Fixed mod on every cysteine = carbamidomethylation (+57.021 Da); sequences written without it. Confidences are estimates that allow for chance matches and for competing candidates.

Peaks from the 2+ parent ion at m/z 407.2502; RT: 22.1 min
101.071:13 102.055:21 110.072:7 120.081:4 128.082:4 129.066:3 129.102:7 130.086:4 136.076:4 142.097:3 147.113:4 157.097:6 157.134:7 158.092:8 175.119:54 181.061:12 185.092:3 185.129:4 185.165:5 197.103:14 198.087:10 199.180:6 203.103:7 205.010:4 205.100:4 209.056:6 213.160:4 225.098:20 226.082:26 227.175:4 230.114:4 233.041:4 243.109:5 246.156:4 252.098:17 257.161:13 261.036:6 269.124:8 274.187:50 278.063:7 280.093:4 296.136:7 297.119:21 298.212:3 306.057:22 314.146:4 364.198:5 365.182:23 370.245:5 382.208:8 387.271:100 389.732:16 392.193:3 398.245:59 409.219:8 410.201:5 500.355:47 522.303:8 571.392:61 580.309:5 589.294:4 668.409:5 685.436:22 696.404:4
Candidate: QNALLVR (about even, 50%) / QNALIVR (about even, 50%)
Mass alone cannot separate the I and L versions.
Neutral mass: 812.486 Da
Assigned peaks under the best match:
| m/z | ion |
|---|---|
| 101.071 | a1 |
| 157.134 | internal AL-CO |
| 158.092 | y1-NH3 |
| 175.119 | y1 |
| 185.129 | internal AL |
| 185.165 | internal LV-CO |
| 199.180 | internal LL-CO |
| 213.160 | internal LV |
| 225.098 | b2-H2O |
| 226.082 | b2-NH3 |
| 227.175 | internal LL |
| 243.109 | b2 |
| 257.161 | y2-NH3 |
| 274.187 | y2 |
| 296.136 | b3-H2O |
| 297.119 | b3-NH3 |
| 298.212 | internal ALL |
| 314.146 | b3 |
| 370.245 | y3-NH3 |
| 387.271 | y3 |
| 398.245 | precursor-H2O++ |
| 409.219 | b4-H2O |
| 410.201 | b4-NH3 |
| 500.355 | y4 |
| 522.303 | b5-H2O |
| 571.392 | y5 |
| 668.409 | y6-NH3 |
| 685.436 | y6 |

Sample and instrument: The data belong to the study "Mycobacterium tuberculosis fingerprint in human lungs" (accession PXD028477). Species listed for the study: Homo sapiens and Mycobacterium tuberculosis H37Rv. Conditions of this sample: material: exhaled breath condensate; extract: total protein, trypsin digest. enzyme=trypsin. The measurements were made on Q Exactive HF-X.